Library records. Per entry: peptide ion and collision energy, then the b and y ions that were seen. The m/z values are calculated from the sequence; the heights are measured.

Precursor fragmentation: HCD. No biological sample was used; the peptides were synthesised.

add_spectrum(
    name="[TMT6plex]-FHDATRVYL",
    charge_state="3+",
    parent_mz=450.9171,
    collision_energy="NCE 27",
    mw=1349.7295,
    mz_values=[132.102, 257.652, 295.165, 315.166, 350.684, 377.239, 401.208, 479.259, 487.756, 514.298, 528.793, 550.335, 610.325, 629.324, 651.382, 722.420, 837.446],
    intensity_values=[180, 709, 90, 999, 240, 300, 40, 210, 40, 190, 240, 60, 480, 50, 340, 400, 370],
    annotation=["y1", "b2++", "y2", "b3++", "b4++", "b1", "b5++", "b6++", "y8++", "b2", "b7++", "y4", "b8++", "b3", "y5", "y6", "y7"]
)

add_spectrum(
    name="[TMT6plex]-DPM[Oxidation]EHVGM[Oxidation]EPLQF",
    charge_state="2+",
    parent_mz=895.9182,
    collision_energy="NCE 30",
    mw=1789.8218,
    mz_values=[166.086, 294.145, 345.197, 407.229, 477.731, 504.282, 506.242, 579.760, 589.285, 633.324, 644.281, 692.807, 718.328, 749.349, 780.360, 813.379, 837.381, 855.387, 936.450, 954.455, 1011.477, 1073.508, 1158.512, 1287.555, 1446.639, 1497.692],
    intensity_values=[30, 360, 999, 50, 180, 759, 260, 320, 60, 70, 889, 390, 170, 639, 20, 529, 80, 529, 60, 270, 80, 30, 60, 160, 50, 20],
    annotation=["y1", "y2", "b1", "y3", "b6++", "y4", "b7++", "b8++", "b3", "y5", "b9++", "b10++", "b4", "b11++", "y6", "b12++", "y7", "b5", "y8", "b6", "b7", "y9", "b8", "b9", "y12", "b11"]
)

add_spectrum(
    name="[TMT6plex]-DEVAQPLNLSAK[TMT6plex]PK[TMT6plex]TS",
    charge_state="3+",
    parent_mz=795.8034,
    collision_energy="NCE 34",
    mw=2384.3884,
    mz_values=[345.197, 474.240, 509.837, 564.355, 573.308, 588.871, 644.345, 645.413, 661.408, 702.435, 758.977, 772.404, 807.503, 863.001, 869.457, 871.532, 907.051, 956.585, 982.541, 1018.666, 1021.107, 1089.703, 1096.584, 1176.735, 1209.668, 1289.819, 1296.700, 1367.737, 1403.862, 1613.999],
    intensity_values=[380, 549, 110, 40, 519, 160, 539, 70, 989, 90, 20, 999, 320, 290, 20, 30, 50, 30, 60, 80, 20, 70, 70, 120, 40, 40, 20, 20, 50, 50],
    annotation=["b1", "b2", "y5++", "y3", "b3", "y7++", "b4", "y8++", "y4", "y9++", "y10++", "b5", "y11++", "b12++", "b6", "y12++", "y13++", "y14++", "b7", "y5", "y15++", "y6", "b8", "y7", "b9", "y8", "b10", "b11", "y9", "y11"]
)

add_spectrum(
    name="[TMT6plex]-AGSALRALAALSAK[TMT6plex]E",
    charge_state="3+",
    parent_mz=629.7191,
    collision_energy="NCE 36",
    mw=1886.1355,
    mz_values=[148.060, 253.163, 301.207, 393.245, 428.764, 445.261, 485.306, 505.318, 516.298, 520.824, 556.343, 576.355, 612.885, 629.382, 656.401, 663.387, 691.919, 765.464, 776.472, 793.975, 847.509, 856.520, 918.546, 1031.630, 1102.667],
    intensity_values=[20, 10, 40, 110, 20, 10, 30, 50, 50, 30, 50, 60, 30, 999, 40, 150, 20, 10, 60, 60, 60, 40, 50, 20, 40],
    annotation=["y1", "y2++", "b1", "b6++", "b7++", "b3", "b8++", "y2", "b4", "b9++", "b10++", "y3", "b11++", "b5", "b12++", "y4", "b13++", "y13++", "y5", "y14++", "y6", "b7", "y7", "y8", "y9"]
)

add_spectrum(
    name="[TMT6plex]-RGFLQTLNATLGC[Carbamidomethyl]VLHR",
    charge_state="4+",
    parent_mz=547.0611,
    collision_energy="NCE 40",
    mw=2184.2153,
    mz_values=[156.593, 175.119, 312.178, 342.684, 352.226, 371.195, 386.271, 416.256, 425.262, 466.779, 523.321, 524.330, 580.343, 615.861, 666.385, 684.361, 722.927, 741.382, 751.438, 831.504, 854.466, 932.552, 955.514, 1159.678],
    intensity_values=[20, 330, 140, 20, 30, 50, 20, 200, 230, 490, 300, 260, 999, 270, 120, 120, 30, 549, 30, 50, 190, 50, 50, 30],
    annotation=["y2++", "y1", "y2", "y5++", "b4++", "y6++", "b1", "b5++", "y3", "b6++", "b7++", "y4", "b8++", "b9++", "b10++", "y5", "b11++", "y6", "b12++", "b5", "y7", "b6", "y8", "b8"]
)

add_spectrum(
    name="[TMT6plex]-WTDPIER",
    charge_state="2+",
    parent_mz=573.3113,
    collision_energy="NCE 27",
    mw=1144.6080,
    mz_values=[175.119, 416.250, 514.298, 517.297, 632.324, 730.373, 842.461, 971.504],
    intensity_values=[130, 30, 999, 10, 879, 20, 30, 50],
    annotation=["y1", "b1", "y4", "b2", "b3", "y6", "b5", "b6"]
)

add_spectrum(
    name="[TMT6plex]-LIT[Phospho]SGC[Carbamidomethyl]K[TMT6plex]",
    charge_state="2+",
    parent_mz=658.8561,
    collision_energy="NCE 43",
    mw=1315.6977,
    mz_values=[343.254, 376.276, 456.338, 536.306, 593.328, 680.360, 781.406],
    intensity_values=[999, 450, 310, 130, 190, 290, 90],
    annotation=["b1", "y1", "b2", "y2", "y3", "y4", "b5"]
)

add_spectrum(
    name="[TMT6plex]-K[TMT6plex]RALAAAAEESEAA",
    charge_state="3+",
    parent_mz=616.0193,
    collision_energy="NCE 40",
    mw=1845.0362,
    mz_values=[161.092, 372.268, 464.329, 499.847, 535.366, 570.885, 587.428, 606.403, 670.924, 735.446, 778.962, 843.483, 1140.762, 1340.841],
    intensity_values=[290, 20, 30, 70, 220, 579, 10, 649, 999, 629, 230, 100, 10, 10],
    annotation=["y2", "b2++", "b4++", "b5++", "b6++", "b7++", "b1", "b8++", "b9++", "b10++", "b11++", "b12++", "b7", "b9"]
)

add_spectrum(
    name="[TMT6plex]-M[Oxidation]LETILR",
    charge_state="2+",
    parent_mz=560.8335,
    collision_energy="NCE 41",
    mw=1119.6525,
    mz_values=[175.119, 288.203, 377.206, 401.287, 490.290, 502.335, 619.332, 631.377, 720.380, 744.461, 833.464],
    intensity_values=[999, 100, 50, 120, 50, 300, 70, 140, 130, 240, 30],
    annotation=["y1", "y2", "b1", "y3", "b2", "y4", "b3", "y5", "b4", "y6", "b5"]
)

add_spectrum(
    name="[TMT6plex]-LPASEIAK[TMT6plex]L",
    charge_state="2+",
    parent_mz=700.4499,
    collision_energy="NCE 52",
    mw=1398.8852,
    mz_values=[343.254, 440.307, 489.360, 511.344, 560.397, 598.376, 673.481, 727.419, 802.524, 840.503, 889.556, 960.593],
    intensity_values=[999, 100, 240, 90, 310, 90, 70, 140, 20, 20, 20, 30],
    annotation=["b1", "b2", "y2", "b3", "y3", "b4", "y4", "b5", "y5", "b6", "y6", "y7"]
)

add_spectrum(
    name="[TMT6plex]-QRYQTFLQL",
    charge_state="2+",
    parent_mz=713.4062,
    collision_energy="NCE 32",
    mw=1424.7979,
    mz_values=[132.102, 260.160, 358.229, 373.245, 403.230, 453.753, 514.330, 527.288, 583.830, 647.859, 677.393, 805.452, 906.500, 1053.568, 1068.584, 1166.652],
    intensity_values=[20, 130, 20, 30, 30, 100, 30, 370, 549, 999, 20, 30, 30, 120, 20, 200],
    annotation=["y1", "y2", "b1", "y3", "b4++", "b5++", "b2", "b6++", "b7++", "b8++", "b3", "b4", "b5", "b6", "y8", "b7"]
)

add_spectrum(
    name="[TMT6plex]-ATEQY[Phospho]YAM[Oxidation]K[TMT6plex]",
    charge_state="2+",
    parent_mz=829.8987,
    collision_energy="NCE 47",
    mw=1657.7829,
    mz_values=[301.207, 376.276, 402.255, 531.298, 659.356, 902.386, 1065.449],
    intensity_values=[999, 589, 539, 709, 799, 170, 100],
    annotation=["b1", "y1", "b2", "b3", "b4", "b5", "b6"]
)